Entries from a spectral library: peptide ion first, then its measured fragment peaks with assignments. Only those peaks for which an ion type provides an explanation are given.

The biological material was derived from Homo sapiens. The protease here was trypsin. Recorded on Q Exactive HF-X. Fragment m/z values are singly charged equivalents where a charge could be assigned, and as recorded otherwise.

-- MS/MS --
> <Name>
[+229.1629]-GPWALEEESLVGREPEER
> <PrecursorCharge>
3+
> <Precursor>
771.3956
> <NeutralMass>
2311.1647
m/z | intensidade | atribuição
----- | ----- | -----
102.055 | 83 | imm(E)
175.119 | 267 | y1
230.170 | 245 | tag ion
259.093 | 42 | int. EE
287.191 | 78 | b1
304.162 | 304 | y2
530.257 | 151 | y4
570.325 | 58 | b3
641.362 | 223 | b4
754.447 | 143 | b5
855.396 | 113 | y7-NH3
883.488 | 121 | b6
954.466 | 66 | y8-NH3
1012.529 | 64 | b7
1171.608 | 104 | y10
1300.651 | 51 | y11
1429.695 | 71 | y12
1653.884 | 42 | b13
1742.853 | 47 | y15
1754.929 | 60 | a14
1782.924 | 56 | b14
1981.027 | 85 | a16
2009.020 | 135 | b16
2138.050 | 71 | b17
2312.175 | 999 | parent
ID confidence: confident

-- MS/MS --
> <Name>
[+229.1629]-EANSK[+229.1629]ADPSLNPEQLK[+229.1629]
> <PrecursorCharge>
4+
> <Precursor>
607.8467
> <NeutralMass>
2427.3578
m/z | intensidade | atribuição
----- | ----- | -----
101.071 | 32 | imm(Q)
186.087 | 38 | int. AN
199.108 | 73 | int. PE-CO
227.103 | 94 | int. PE
230.170 | 242 | tag ion
355.161 | 50 | int. PEQ
376.276 | 309 | y1
489.360 | 154 | y2
600.391 | 53 | y3-NH3
617.419 | 214 | y3
728.452 | 38 | y4-H2O
746.461 | 45 | y4
843.514 | 156 | y5
988.583 | 53 | b5
1059.620 | 53 | b6
1174.647 | 999 | b7
1340.721 | 113 | b9-H2O
1358.733 | 217 | b9
1443.822 | 76 | a10
1471.817 | 76 | b10
1585.858 | 237 | b11
ID confidence: confident

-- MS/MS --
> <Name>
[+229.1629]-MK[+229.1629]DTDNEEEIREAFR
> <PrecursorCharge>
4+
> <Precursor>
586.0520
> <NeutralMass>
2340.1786
m/z | intensidade | atribuição
----- | ----- | -----
102.054 | 93 | imm(E)
112.087 | 42 | imm(R-NH3)
120.081 | 113 | imm(F)
158.092 | 51 | y1-NH3
175.119 | 209 | y1
230.170 | 255 | tag ion
393.224 | 75 | y3
522.267 | 78 | y4
661.342 | 84 | y5-NH3
774.426 | 62 | y6-NH3
791.452 | 375 | y6
833.495 | 184 | b3
920.495 | 72 | y7
1049.579 | 186 | b5
1163.615 | 167 | b6
1421.702 | 135 | b8
1508.698 | 129 | y12
1550.743 | 122 | b9
2341.188 | 999 | parent
ID confidence: confident